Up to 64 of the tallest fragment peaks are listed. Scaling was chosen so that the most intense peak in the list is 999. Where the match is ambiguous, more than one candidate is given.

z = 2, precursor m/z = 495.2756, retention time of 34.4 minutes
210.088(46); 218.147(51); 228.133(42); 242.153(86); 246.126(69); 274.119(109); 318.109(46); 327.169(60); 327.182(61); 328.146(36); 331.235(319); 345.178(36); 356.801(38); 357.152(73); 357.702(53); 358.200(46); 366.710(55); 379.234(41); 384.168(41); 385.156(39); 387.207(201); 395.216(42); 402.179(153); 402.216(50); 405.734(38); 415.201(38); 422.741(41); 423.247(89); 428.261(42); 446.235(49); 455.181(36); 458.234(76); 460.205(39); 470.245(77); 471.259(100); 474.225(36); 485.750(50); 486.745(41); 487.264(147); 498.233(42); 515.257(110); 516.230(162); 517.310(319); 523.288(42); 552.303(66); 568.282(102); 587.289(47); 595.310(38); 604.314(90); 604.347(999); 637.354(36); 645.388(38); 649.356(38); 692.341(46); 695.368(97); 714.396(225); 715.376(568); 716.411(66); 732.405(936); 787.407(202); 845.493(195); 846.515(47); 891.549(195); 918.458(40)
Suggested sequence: GSIQSWLAK
Probability correct: 0.99
Modified residues: none | Elemental formula: C45H72N12O13 | Theoretical neutral mass: 988.5342 Da | Error: +2.5 ppm | Cleavages seen: 6 of 8 | From protein: Phosphatidylglycerophosphate synthase (CCNA_01217, A0A0H3C8X4) | Position in protein: 367-375 | Species: Caulobacter vibrioides | Neutral mass: 988.537 Da | Order not fixed by the main ion series: G1-S2, A8-K9
Fragment annotation:
218.15 y2
331.24 y3
517.31 y4
604.35 y5
732.41 y6
366.71 y6(2+)
845.49 y7
423.25 y7(2+)
714.40 y6-H2O
715.38 y6-NH3
357.70 y6-H2O(2+)
246.13 internal SW-CO
274.12 internal SW
384.17 internal QSW-H2O
402.18 internal QSW

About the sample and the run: Taxon: Caulobacter vibrioides NA1000. Experimental condition: strain: NA1000; material: whole cells. The digest was prepared with trypsin. Mass spectrometer: timsTOF Pro.